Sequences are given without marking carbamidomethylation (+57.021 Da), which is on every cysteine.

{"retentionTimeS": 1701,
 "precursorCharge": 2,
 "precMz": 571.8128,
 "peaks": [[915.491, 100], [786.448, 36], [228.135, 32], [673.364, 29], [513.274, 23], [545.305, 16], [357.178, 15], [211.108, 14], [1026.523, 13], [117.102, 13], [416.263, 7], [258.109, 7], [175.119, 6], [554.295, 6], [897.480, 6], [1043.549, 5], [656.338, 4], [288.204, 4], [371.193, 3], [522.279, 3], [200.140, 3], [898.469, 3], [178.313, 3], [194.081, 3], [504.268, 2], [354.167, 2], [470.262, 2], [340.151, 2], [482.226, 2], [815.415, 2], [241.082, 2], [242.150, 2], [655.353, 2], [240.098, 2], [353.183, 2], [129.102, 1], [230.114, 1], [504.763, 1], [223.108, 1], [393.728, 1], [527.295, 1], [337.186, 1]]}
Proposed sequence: VQELQEQLR (0.99)
PTMs: none; Mass error: +1.7 ppm; Explained intensity: 90%; Backbone bonds with an ion: 8 of 8; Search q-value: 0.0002; Protein: Apolipoprotein A-V (APOA5, Q6Q788); Location: 144-152; Measured neutral mass: 1141.611 Da
Fragment matches: 175.119: y1+; 200.140: a2+; 211.108: b2-NH3+; 228.135: b2+; 230.114: int QE-CO; 240.098: int QE-H2O; 242.150: int LQ; 258.109: int QE; 288.204: y2+; 337.186: y5++; 340.151: b3-NH3+; 353.183: int QEL-H2O; 357.178: b3+; 371.193: int QEL; 393.728: y6++; 416.263: y3+; 470.262: b4+; 513.274: y8-H2O++; 522.279: y8++; 527.295: y4-H2O+; 545.305: y4+; 655.353: y5-H2O+; 656.338: y5-NH3+; 673.364: y5+; 786.448: y6+; 897.480: y7-H2O+; 898.469: y7-NH3+; 915.491: y7+; 1026.523: y8-NH3+; 1043.549: y8+

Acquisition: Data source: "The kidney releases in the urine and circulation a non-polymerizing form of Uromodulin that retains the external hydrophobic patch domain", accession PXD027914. The sample was sourced from Homo sapiens. Sample conditions: method: Orbitrap Fusion Lumos, trypsin digest, EThcD. For digestion, trypsin was used. Dissociation method: HCD.